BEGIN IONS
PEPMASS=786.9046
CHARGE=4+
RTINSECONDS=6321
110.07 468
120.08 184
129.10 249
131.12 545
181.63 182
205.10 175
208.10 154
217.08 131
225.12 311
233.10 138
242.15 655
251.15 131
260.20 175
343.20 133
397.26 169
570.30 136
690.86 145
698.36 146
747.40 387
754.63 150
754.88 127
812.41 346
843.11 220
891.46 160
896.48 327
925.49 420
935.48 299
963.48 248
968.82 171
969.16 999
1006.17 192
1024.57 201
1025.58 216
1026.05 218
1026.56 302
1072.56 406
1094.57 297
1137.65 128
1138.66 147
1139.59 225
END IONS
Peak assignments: y2 at 260.20; y3 at 397.26; y7 at 896.48; y8 at 1024.57; y9 at 1137.65; b2 at 242.15; b3 at 343.20; y1-H2O at 129.10; b2-NH3 at 225.12; H immonium at 110.07; y8 isotope at 1025.58; y9 isotope at 1138.66
ID: LQTMEQQVHLQDELNEALKEEIQHLK
How sure: 90%
Monoisotopic mass: 3143.5921 Da; Precursor error: -0.9 ppm; Explained intensity: 31%; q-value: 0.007; Order not fixed by the main ion series: L1-Q2, M4-A17, E20-Q23, L25-K26

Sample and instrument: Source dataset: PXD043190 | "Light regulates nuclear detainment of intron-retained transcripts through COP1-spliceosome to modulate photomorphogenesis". Organism(s): Arabidopsis thaliana. Conditions of this sample: genotype: DCS3 overexpression (HA tag); treatment: immunoprecipitation bait DCS3 (HA tag). The enzyme used for digestion was trypsin. Run on Orbitrap Fusion, fragmented with HCD.